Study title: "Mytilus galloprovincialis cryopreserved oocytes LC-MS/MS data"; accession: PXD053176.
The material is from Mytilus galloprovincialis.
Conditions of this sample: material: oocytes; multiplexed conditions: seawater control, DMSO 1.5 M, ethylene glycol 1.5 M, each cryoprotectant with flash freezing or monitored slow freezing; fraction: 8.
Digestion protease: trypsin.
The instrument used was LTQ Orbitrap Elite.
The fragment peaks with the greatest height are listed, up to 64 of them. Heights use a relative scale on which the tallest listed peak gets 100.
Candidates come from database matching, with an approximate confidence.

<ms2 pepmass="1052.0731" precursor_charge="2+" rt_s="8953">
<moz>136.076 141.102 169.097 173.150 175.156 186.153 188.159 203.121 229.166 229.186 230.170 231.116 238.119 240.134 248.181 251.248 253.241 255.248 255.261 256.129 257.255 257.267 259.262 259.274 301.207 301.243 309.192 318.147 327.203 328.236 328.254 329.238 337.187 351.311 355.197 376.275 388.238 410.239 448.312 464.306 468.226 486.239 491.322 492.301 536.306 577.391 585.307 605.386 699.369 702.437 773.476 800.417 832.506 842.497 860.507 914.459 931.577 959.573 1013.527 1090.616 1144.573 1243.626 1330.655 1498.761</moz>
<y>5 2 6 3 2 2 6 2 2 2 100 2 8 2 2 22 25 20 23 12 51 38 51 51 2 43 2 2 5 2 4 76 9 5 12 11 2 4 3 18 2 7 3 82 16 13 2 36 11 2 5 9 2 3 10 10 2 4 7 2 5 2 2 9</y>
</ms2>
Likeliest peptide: (tmt)-VYLPASVMVNTYC(cam)K(tmt)
Est. probability: 99%
Mods: a TMT 6/10/11-plex tag on the N-terminus, carbamidomethylation on C13 and a TMT 6/10/11-plex tag on K14
Elemental formula: C90[13C]8H157N19[15N]2O25S2
Error: +0.3 ppm
Share of listed intensity explained: 61%
Neutral mass: 2102.132 Da
Residues whose order the peaks leave open: none
Peak identities:
136.076,Imm-Y
141.102,internal PA-CO
169.097,internal PA
203.121,internal VM-CO
230.170,whole tag
231.116,internal VM
238.119,internal PAS-H2O
256.129,internal PAS
301.243,a1
318.147,internal SVM
329.238,b1
355.197,internal PASV
376.275,y1
464.306,a2
486.239,internal PASVM
492.301,b2
536.306,y2
577.391,a3
585.307,internal PASVMV
605.386,b3
699.369,y3
702.437,b4
773.476,b5
800.417,y4
832.506,a6
842.497,b6-H2O
860.507,b6
914.459,y5
931.577,a7
959.573,b7
1013.527,y6
1090.616,b8
1144.573,y7
1243.626,y8
1498.761,y11